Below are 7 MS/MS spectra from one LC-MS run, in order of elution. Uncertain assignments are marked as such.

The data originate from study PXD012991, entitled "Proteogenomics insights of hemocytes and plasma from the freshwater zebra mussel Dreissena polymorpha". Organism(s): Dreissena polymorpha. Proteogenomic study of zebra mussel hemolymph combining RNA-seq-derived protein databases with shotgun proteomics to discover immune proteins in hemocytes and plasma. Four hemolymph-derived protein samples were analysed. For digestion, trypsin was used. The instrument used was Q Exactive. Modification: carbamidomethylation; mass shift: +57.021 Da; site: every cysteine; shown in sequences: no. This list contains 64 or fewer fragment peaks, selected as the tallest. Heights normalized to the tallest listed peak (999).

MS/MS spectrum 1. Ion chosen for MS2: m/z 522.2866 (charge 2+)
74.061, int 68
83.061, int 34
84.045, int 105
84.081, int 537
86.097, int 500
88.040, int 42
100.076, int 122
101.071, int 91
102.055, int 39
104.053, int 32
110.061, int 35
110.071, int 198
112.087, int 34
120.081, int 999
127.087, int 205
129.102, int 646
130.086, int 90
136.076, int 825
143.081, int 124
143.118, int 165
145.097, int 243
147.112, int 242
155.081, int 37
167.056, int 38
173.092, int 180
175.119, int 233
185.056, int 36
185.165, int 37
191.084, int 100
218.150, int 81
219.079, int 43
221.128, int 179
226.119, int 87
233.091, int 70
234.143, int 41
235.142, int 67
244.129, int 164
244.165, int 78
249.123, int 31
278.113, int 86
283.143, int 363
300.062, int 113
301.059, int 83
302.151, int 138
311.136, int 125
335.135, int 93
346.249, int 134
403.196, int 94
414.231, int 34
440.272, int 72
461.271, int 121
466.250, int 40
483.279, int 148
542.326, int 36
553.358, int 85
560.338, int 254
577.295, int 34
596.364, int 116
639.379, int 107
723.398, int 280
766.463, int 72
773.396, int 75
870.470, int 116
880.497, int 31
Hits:
1. ATFYVDKAK picked at isotope +1 (0.99)
Formula: C49H75N11O14
Protein's organism: Dreissena polymorpha
Identified fragments: 147.112 (y1 +K) | 218.150 (y2 +A) | 461.271 (y4 +DK) | 560.338 (y5 +V) | 723.398 (y6 +Y) | 870.470 (y7 +F) | 173.092 (b2 +AT) | 129.102 (y1-18) | 130.086 (y1-17) | 542.326 (y5-18) | 155.081 (b2-18) | 302.151 (b3-18) | 145.097 (a2) | 414.231 (int. VDKA) | 74.061 (immonium T) | 84.081 (immonium K-17) | 88.040 (immonium D) | 120.081 (immonium F) | 136.076 (immonium Y)

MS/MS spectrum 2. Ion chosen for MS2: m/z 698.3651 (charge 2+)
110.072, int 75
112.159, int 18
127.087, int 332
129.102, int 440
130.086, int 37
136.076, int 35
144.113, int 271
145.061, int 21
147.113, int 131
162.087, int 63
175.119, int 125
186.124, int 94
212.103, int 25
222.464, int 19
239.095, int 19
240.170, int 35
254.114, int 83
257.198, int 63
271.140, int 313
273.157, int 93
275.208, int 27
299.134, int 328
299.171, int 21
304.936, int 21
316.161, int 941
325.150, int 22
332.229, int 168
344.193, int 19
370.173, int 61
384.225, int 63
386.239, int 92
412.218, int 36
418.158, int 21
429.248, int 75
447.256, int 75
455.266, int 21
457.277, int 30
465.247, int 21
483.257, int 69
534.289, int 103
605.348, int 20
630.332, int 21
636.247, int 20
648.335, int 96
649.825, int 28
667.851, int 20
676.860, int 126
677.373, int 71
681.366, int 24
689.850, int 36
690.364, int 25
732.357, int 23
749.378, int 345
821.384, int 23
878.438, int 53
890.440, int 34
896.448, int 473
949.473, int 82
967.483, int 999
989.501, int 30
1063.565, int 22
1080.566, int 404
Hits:
1. SGK[+43.0058]IAFTNSDGKK (0.90)
Formula: C59H98N18O21
Precursor error: +0.2 ppm
Identified fragments: 147.113 (y1 +K) | 275.208 (y2 +K) | 332.229 (y3 +G) | 447.256 (y4 +D) | 534.289 (y5 +S) | 648.335 (y6 +N) | 749.378 (y7 +T) | 896.448 (y8 +F) | 967.483 (y9 +A) | 1080.566 (y10 +I) | 145.061 (b2 +SG) | 316.161 (b3 +K[+43.0058]) | 429.248 (b4 +I) | 949.473 (b9) | 129.102 (y1-18) | 130.086 (y1-17) | 257.198 (y2-18) | 732.357 (y7-17) | 878.438 (y8-18) | 299.134 (b3-17) | 412.218 (b4-17) | 483.257 (b5-17) | 689.850 (prec-17^2+) | 186.124 (int. GK) | 418.158 (int. TNSD)

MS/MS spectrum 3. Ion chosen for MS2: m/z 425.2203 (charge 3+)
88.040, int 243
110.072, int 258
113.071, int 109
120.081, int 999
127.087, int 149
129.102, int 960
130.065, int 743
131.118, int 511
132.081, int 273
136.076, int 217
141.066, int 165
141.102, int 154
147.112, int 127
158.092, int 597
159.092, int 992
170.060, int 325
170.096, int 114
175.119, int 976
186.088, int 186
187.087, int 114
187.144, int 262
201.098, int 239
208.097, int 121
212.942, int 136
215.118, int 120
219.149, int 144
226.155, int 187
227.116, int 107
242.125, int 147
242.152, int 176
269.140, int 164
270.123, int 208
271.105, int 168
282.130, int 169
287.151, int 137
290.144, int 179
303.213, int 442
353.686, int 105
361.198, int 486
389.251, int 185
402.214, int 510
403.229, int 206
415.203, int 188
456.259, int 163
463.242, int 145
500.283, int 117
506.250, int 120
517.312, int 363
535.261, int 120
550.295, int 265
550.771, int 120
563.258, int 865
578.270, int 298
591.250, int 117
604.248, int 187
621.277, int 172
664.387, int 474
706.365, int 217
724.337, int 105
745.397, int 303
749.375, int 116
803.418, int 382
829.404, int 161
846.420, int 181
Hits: none found

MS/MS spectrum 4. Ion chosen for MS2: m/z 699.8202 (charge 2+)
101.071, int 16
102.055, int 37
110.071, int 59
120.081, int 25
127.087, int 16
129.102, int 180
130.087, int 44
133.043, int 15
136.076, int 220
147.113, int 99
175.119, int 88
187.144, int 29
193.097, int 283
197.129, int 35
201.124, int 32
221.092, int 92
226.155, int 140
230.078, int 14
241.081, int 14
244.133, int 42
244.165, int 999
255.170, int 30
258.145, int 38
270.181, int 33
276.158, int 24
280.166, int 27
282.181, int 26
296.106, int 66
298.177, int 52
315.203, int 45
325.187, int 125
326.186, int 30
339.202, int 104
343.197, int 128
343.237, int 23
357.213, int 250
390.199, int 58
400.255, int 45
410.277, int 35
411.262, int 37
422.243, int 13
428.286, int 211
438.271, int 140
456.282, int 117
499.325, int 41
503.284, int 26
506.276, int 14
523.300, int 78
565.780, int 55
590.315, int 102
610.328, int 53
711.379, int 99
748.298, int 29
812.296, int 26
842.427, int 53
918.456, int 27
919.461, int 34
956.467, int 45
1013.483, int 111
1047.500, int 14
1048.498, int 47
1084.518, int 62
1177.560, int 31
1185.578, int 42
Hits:
1. GYEEDNVSLNEK picked at isotope +2 (0.98)
Formula: C58H89N15O25
Protein's organism: Dreissena polymorpha
Identified fragments: 147.113 (y1 +K) | 276.158 (y2 +E) | 390.199 (y3 +N) | 503.284 (y4 +L) | 590.315 (y5 +S) | 918.456 (y8 +DNV) | 1047.500 (y9 +E) | 221.092 (b2 +GY) | 129.102 (y1-18) | 130.087 (y1-17) | 258.145 (y2-18) | 193.097 (a2) | 102.055 (immonium E) | 136.076 (immonium Y) | 919.461 (y8 M+1) | 1048.498 (y9 M+1)

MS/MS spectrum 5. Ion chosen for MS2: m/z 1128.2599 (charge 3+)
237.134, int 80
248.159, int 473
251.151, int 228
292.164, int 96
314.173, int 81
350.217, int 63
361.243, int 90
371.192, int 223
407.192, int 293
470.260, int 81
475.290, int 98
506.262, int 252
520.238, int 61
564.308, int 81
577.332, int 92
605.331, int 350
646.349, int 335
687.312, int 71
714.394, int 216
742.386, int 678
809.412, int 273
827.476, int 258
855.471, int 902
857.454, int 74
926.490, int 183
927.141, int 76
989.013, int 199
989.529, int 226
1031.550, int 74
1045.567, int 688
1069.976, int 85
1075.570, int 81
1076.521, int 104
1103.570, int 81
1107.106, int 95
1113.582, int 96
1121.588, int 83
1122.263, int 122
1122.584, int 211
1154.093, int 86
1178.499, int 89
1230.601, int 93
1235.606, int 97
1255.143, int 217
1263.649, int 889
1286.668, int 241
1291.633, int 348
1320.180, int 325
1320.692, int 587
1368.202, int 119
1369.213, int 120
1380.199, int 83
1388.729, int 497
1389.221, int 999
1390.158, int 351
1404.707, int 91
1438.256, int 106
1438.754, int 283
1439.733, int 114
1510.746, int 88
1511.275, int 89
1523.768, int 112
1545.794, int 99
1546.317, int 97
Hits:
1. YKDVVHIGYTDLPSRLPTQSSTLYGNNITK picked at isotope +2 (0.99)
Formula: C151H238N40O48
Protein's organism: Dreissena polymorpha
Identified fragments: 248.159 (y2 +TK) | 361.243 (y3 +I) | 475.290 (y4 +N) | 646.349 (y6 +GN) | 809.412 (y7 +Y) | 1523.768 (y14) | 989.013 (y18^2+) | 1045.567 (y19^2+ +L) | 1263.649 (y23^2+) | 1320.180 (y24^2+ +I) | 1388.729 (y25^2+ +H) | 1438.256 (y26^2+ +V) | 292.164 (b2 +YK) | 407.192 (b3 +D) | 506.262 (b4 +V) | 605.331 (b5 +V) | 742.386 (b6 +H) | 855.471 (b7 +I) | 1075.570 (b9 +GY) | 1291.633 (b11 +TD) | 1404.707 (b12 +L) | 1286.668 (b23^2+) | 1368.202 (b24^2+ +Y) | 1510.746 (b27^2+ +GNN) | 1255.143 (y23-17^2+) | 1380.199 (y25-17^2+) | 577.332 (a5) | 714.394 (a6) | 827.476 (a7) | 1121.588 (prec-18^3+) | 237.134 (int. VH) | 251.151 (int. HI) | 314.173 (int. DVV) | 350.217 (int. VHI) | 1320.692 (y24^2+ M+1) | 1389.221 (y25^2+ M+1) | 1438.754 (y26^2+ M+1)

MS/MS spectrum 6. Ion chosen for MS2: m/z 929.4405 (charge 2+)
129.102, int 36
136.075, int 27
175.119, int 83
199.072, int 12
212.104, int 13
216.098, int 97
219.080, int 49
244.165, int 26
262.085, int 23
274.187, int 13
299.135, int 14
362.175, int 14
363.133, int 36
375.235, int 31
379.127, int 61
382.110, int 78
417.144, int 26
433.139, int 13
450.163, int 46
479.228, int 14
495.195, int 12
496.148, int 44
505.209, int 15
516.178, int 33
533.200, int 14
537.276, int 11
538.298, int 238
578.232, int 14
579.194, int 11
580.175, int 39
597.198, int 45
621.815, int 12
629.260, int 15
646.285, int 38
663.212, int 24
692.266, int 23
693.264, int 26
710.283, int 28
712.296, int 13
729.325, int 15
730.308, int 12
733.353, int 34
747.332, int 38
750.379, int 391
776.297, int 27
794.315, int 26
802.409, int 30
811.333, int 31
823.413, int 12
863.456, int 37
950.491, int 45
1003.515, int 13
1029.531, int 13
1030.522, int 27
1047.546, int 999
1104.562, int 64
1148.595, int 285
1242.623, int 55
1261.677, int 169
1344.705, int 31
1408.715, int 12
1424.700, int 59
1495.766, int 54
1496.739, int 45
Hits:
1. TNM[+15.9949]AM[+31.9898]LTPSIPDYTVR (0.90)
Formula: C78H128N20O28S2
Precursor error: +0.9 ppm
Protein's organism: Dreissena polymorpha
Identified fragments: 175.119 (y1 +R) | 274.187 (y2 +V) | 375.235 (y3 +T) | 538.298 (y4 +Y) | 750.379 (y6 +PD) | 863.456 (y7 +I) | 950.491 (y8 +S) | 1047.546 (y9 +P) | 1148.595 (y10 +T) | 1261.677 (y11 +L) | 1424.700 (y12 +M[+31.9898]) | 216.098 (b2 +TN) | 363.133 (b3 +M[+15.9949]) | 597.198 (b5 +AM[+31.9898]) | 710.283 (b6 +L) | 811.333 (b7 +T) | 733.353 (y6-17) | 1029.531 (y9-18) | 1030.522 (y9-17) | 199.072 (b2-17) | 299.135 (b3-64) | 417.144 (b4-17) | 533.200 (b5-64) | 579.194 (b5-18) | 580.175 (b5-17) | 646.285 (b6-64) | 693.264 (b6-17) | 747.332 (b7-64) | 219.080 (int. M[+15.9949]A) | 262.085 (int. NM[+15.9949]) | 382.110 (int. M[+15.9949]AM[+31.9898]) | 495.195 (int. M[+15.9949]AM[+31.9898]L) | 136.075 (immonium Y)

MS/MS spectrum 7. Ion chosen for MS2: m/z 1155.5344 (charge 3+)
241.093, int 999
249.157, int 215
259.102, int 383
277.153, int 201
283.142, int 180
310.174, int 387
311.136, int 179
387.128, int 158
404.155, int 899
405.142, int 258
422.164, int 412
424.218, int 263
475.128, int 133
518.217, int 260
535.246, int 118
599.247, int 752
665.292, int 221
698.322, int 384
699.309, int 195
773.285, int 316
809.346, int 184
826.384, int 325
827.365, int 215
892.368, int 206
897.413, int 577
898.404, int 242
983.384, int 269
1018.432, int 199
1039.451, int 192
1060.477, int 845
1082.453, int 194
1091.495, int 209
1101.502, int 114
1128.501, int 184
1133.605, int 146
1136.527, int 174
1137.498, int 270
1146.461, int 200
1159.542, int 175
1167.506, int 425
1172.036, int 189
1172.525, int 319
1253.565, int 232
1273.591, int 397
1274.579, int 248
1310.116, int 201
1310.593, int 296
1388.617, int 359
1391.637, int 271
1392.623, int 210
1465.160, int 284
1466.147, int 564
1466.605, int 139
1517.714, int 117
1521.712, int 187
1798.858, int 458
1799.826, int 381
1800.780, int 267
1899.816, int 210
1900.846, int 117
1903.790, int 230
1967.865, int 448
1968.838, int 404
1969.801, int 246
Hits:
1. NGSYIFYIYAKEDTPANKDNVYAQVCEYK picked at isotope +1 (0.90)
Formula: C157H227N37O50S
Protein's organism: Dreissena polymorpha
Identified fragments: 310.174 (y2 +YK) | 599.247 (y4 +CE) | 698.322 (y5 +V) | 826.384 (y6 +Q) | 897.413 (y7 +A) | 1060.477 (y8 +Y) | 1159.542 (y9 +V) | 1273.591 (y10 +N) | 1388.617 (y11 +D) | 1798.858 (y15) | 1136.527 (y19^2+) | 1172.036 (y20^2+ +A) | 1253.565 (y21^2+ +Y) | 1310.116 (y22^2+ +I) | 1391.637 (y23^2+ +Y) | 1521.712 (y25^2+ +IF) | 259.102 (b3 +NGS) | 422.164 (b4 +Y) | 535.246 (b5 +I) | 809.346 (y6-17) | 241.093 (b3-18) | 404.155 (b4-18) | 405.142 (b4-17) | 518.217 (b5-17) | 665.292 (b6-17) | 827.365 (b7-18) | 249.157 (int. YI-28) | 277.153 (int. YI) | 283.142 (int. FY-28) | 311.136 (int. FY)